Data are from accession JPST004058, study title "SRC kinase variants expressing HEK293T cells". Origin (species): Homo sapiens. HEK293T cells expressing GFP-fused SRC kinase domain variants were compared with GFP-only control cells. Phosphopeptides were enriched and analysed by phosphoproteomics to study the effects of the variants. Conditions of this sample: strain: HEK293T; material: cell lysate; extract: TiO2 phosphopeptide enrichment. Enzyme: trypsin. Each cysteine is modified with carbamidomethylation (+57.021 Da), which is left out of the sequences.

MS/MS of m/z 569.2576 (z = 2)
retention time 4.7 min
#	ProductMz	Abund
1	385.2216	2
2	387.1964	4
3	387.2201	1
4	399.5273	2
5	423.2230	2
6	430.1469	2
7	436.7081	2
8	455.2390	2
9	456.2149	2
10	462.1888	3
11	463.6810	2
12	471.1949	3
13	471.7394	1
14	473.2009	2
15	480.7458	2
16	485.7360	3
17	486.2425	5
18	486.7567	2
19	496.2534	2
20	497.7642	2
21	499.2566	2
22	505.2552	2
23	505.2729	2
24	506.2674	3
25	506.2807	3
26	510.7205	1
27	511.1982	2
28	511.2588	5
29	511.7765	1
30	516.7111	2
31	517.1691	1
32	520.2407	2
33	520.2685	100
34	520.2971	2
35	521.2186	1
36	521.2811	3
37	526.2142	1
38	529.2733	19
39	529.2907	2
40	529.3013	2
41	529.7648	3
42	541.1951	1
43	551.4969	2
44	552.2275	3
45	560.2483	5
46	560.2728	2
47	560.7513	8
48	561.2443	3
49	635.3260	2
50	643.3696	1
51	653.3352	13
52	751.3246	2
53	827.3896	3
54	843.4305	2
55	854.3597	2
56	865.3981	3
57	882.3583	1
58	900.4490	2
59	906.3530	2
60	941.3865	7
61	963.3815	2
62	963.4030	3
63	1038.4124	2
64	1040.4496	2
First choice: PVSGSRS[Phospho]PDR 85%; PVSGS[Phospho]RSPDR 10%
Modifications: phosphorylation on S7
Molecular formula: C42H73N16O19P
Error: +2.7 ppm
Intensity explained: 57%
Protein: NF-kappa-B-activating protein (NKAP, Q8N5F7)
Residues: 3-12
Organism: Homo sapiens
Measured neutral mass: 1136.501 Da
Residues the ladder does not order: G4-S7, P8-D9
Fragment assignments (first sequence):
ion	m/z
y3	387.1964
y4-98	456.2149
y8-18^2	462.1888
y8^2	471.1949
y9-98^2	471.7394
b9-18^2	473.2009
parent-98^2	520.2685
parent-18^2	560.2483
parent-17^2	560.7513
b7-98	653.3352
b7	751.3246
y7	854.3597
y8	941.3865
b9	963.4030
y9	1040.4496